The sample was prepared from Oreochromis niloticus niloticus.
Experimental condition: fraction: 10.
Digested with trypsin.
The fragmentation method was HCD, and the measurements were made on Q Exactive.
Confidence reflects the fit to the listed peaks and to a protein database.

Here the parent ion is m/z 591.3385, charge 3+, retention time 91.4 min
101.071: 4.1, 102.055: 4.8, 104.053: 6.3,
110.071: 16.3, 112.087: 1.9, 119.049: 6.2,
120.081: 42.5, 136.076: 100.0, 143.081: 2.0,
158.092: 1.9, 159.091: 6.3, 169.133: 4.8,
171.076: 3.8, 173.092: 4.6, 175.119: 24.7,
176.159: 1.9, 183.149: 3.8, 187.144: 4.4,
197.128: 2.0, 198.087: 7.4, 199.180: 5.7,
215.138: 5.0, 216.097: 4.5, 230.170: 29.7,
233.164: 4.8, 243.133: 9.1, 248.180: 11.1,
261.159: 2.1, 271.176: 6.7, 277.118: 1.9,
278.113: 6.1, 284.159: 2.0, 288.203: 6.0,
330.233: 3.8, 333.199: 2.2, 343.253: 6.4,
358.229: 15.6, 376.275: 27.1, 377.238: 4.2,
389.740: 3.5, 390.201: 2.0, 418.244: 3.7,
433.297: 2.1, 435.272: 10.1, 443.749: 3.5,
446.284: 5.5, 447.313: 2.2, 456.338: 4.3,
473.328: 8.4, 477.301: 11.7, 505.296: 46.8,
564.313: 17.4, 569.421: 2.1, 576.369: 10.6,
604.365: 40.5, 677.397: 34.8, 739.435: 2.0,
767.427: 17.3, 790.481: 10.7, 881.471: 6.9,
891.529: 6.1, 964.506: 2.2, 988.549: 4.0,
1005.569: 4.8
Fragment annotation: 175.119 = y1 +R, 288.203 = y2 +I, 435.272 = y3 +F, 564.313 = y4 +E, 677.397 = y5 +I, 790.481 = y6 +L, 891.529 = y7 +T, 1005.569 = y8 +N, 358.229 = b2 +(+229.16)-GA, 505.296 = b3 +F, 604.365 = b4 +V, 767.427 = b5 +Y, 881.471 = b6 +N, 158.092 = y1-NH3, 271.176 = y2-NH3, 418.244 = y3-NH3, 988.549 = y8-NH3, 964.506 = b7-H2O, 330.233 = a2, 477.301 = a3, 576.369 = a4, 739.435 = a5, 187.144 = int TL-CO, 197.128 = int TL-H2O, 198.087 = int NT-H2O, 215.138 = int TL, 216.097 = int NT, 233.164 = int FI-CO, 243.133 = int IE, 261.159 = int FI, 277.118 = int EF, 278.113 = int YN, 390.201 = int IEF, 102.055 = E immonium, 112.087 = R-NH3 immonium, 120.081 = F immonium, 136.076 = Y immonium, 230.170 = intact tag
Top hit: (+229.16)-GAFVYNTLIEFIR
Estimated confidence: 0.99
Modifications: a TMT 6/10/11-plex tag on the N-terminus | Molecular formula: C82[13C]4H131N18[15N]O21 | Theoretical neutral mass: 1770.9871 Da | Precursor error: +3.7 ppm | Share of listed intensity explained: 77% | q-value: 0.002 | From protein: threonine--tRNA ligase (TARS1, A0A669CSZ0) | Organism: Oreochromis niloticus | Stretches of unproven order: G1-A2